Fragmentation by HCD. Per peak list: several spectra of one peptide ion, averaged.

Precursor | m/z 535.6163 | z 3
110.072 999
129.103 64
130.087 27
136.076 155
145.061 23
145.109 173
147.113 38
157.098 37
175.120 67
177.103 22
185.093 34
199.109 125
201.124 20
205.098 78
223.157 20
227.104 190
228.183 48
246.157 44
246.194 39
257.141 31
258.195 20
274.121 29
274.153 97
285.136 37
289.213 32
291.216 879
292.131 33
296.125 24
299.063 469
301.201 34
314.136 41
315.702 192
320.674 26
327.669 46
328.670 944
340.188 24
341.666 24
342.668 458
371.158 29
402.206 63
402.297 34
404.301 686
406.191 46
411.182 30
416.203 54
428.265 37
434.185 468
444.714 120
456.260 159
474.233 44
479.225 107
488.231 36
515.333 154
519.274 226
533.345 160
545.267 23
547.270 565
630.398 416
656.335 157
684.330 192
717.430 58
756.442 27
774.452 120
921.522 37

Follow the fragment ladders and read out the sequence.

With m/z 535.6163 and charge 3+, the precursor has a neutral mass of 1603.827 Da.

The y ladder begins at 19.018 (water plus a proton) and is read from the C-terminus:
y1 291.216: +272.198 = K(+144.10)
y2 404.301: +113.085 = L/I
y3 533.345: +129.044 = E
y4 630.398: +97.053 = P
y5 717.430: +87.032 = S
y6 774.452: +57.022 = G
y7 921.522: +147.070 = F
Step from the final y ion to the whole peptide (MH+): 683.31 = residues left unassigned

Take a proton (1.007) as the start and read the b series from the N-terminus:
b1 274.153: +273.146 = E with the terminal +144.10
b(n) 434.185: +160.032 = a gap that could be C + G
b(n) 547.270: +113.085 = L/I
b(n) 684.330: +137.060 = H

From these steps alone: (+144.10)-E(160.032 Da)LHFGSPELK(+144.10). I and L are not distinguished.

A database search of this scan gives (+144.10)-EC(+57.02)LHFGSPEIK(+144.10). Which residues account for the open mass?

C(+57.02) accounts for the 160.032 gap (calc. 160.031).
The peptide's calculated mass is 1603.827 Da.

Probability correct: 0.99
Interpreted peaks: 291.22 is y1; 404.30 is y2; 533.35 is y3; 630.40 is y4; 315.70 is y4++; 717.43 is y5; 774.45 is y6; 921.52 is y7; 274.15 is b1; 434.19 is b2; 547.27 is b3; 684.33 is b4; 342.67 is b4++; 416.20 is b5++; 444.71 is b6++; 488.23 is b7++; 515.33 is y3-H2O; 756.44 is y6-H2O; 479.23 is b7-H2O++; 246.16 is a1; 406.19 is a2; 519.27 is a3; 656.34 is a4; 145.06 is int(GS); 157.10 is int(SP-CO); 177.10 is int(FG-CO); 185.09 is int(SP); 199.11 is int(PE-CO); 205.10 is int(FG); 227.10 is int(PE); 257.14 is int(HF-CO); 274.12 is int(C(+57.02)L); 285.14 is int(HF); 292.13 is int(FGS); 296.13 is int(SPE-H2O); 314.14 is int(SPE); 340.19 is int(PEI); 371.16 is int(GSPE); 411.18 is int(C(+57.02)LH); 110.07 is immonium H; 145.11 is cleaved tag